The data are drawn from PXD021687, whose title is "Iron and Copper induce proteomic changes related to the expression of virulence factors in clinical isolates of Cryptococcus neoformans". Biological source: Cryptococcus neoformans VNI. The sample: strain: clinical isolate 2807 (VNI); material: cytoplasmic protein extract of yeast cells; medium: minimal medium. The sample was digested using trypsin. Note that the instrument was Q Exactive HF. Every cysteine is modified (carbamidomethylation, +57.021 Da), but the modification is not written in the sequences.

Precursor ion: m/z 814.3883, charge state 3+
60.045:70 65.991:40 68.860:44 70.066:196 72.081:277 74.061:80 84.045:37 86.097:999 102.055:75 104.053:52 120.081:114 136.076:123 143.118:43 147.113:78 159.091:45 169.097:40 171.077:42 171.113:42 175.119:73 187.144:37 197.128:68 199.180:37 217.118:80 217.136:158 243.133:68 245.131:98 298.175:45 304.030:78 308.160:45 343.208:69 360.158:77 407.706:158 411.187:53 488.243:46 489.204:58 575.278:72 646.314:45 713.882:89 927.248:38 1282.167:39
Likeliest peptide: MLDEFGVEYIELTSPAASPESR
Conf.: good, 90%
Modified residues: none; Formula: C107H165N25O38S; Calculated monoisotopic mass: 2440.1468 Da; Error: -1.5 ppm; Cleavages seen: 8 of 21; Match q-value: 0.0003; Source protein: homocitrate synthase (CNAG_00992, J9VTV3); Protein positions: 98-119; Species: Cryptococcus neoformans; Order taken from the database: M1-L2, F5-S14, P15-A16, P19-S21
Assignments:
60.045  imm. S
70.066  imm. P
72.081  imm. V
74.061  imm. T
84.045  imm. E-H2O
86.097  imm. L/I
102.055  imm. E
104.053  imm. M
120.081  imm. F
136.076  imm. Y
169.097  int(PA)
175.119  y(1)
217.136  a(2)
243.133  int(IE)
245.131  b(2)
360.158  b(3)
407.706  y(8)(2+)
488.243  y(4)
489.204  b(4)
575.278  y(5)
646.314  y(6)